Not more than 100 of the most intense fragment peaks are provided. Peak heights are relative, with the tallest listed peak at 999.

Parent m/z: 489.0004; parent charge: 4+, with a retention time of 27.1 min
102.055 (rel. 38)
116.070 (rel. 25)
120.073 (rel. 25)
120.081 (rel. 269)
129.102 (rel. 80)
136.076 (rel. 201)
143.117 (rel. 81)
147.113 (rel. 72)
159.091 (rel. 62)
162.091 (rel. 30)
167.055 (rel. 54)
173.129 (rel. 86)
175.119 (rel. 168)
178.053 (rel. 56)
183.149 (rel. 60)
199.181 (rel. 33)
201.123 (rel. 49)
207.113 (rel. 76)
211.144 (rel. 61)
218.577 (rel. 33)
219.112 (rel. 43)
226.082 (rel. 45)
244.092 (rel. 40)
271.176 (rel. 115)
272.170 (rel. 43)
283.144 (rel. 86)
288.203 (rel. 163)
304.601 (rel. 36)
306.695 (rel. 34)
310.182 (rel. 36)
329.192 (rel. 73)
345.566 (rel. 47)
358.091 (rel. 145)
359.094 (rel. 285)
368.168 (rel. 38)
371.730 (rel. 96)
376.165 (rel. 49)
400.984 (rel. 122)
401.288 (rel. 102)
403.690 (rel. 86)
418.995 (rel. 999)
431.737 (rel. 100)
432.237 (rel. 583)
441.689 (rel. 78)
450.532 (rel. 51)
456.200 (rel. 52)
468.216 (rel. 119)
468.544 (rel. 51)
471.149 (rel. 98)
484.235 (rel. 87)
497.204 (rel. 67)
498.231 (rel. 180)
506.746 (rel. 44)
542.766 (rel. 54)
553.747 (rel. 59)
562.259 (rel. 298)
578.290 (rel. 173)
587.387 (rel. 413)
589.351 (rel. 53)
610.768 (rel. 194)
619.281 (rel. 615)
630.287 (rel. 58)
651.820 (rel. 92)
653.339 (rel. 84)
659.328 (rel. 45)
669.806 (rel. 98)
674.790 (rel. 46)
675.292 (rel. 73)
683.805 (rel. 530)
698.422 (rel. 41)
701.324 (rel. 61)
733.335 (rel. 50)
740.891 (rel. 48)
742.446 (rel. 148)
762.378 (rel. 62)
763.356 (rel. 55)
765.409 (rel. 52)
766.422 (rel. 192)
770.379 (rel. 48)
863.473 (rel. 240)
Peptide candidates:
#1 C(+39.99)RGKEHMIQNEVSILR (prob. 65%)
Neutral mass: 1951.972 Da
Assigned peaks: imm(E) at 102.055; y1+ at 175.119; y2-NH3+ at 271.176; y2+ at 288.203; b6++ at 376.165; y3+ at 401.288; b7++ at 441.689; b11+++ at 456.200; b8++ at 498.231; b9-NH3++ at 553.747; b9++ at 562.259; y5+ at 587.387; b10-NH3++ at 610.768; b10++ at 619.281; b11-H2O++ at 674.790; b11-NH3++ at 675.292; b11++ at 683.805; y6-H2O+ at 698.422; b12++ at 733.335

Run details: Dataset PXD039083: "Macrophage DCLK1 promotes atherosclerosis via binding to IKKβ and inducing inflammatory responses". The origin of the sample is Homo sapiens. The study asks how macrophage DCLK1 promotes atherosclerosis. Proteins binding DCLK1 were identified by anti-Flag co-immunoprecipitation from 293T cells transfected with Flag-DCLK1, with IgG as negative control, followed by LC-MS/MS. Conditions of this sample: strain: HEK293T; material: cell lysate immunoprecipitate; genotype: Flag-DCLK1 overexpression; extract: co-immunoprecipitation. Digested with trypsin. These are HCD spectra acquired on Q Exactive Plus.